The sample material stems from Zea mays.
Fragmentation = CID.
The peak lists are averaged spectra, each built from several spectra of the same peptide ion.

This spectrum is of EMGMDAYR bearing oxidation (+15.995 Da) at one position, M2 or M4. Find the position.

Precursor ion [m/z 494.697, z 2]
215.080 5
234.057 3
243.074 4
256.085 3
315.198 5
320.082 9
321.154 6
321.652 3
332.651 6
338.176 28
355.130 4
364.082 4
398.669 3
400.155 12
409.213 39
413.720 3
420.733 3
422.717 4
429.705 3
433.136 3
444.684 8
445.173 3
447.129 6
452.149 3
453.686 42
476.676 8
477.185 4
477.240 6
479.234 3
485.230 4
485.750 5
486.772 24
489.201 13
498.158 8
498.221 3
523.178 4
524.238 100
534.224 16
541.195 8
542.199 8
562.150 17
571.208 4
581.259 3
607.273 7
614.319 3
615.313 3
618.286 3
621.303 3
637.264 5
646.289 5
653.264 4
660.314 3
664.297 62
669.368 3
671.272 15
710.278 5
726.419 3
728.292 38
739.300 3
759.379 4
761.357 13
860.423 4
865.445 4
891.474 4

The site is M4, that is, EMGM(ox)DAYR. Putting the modification on M4 matches y5 at 671.272 and y6 at 728.292; putting it on M2 does not.

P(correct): 0.99
Matched peaks: 243.074: b2-H2O, 320.082: GM(ox)D internal, 321.154: y2-NH3, 338.176: y2, 409.213: y3, 447.129: b4-H2O, 524.238: y4, 562.150: b5-H2O, 607.273: y5-CH4SO, 653.264: y5-H2O, 664.297: y6-CH4SO, 671.272: y5, 710.278: y6-H2O, 728.292: y6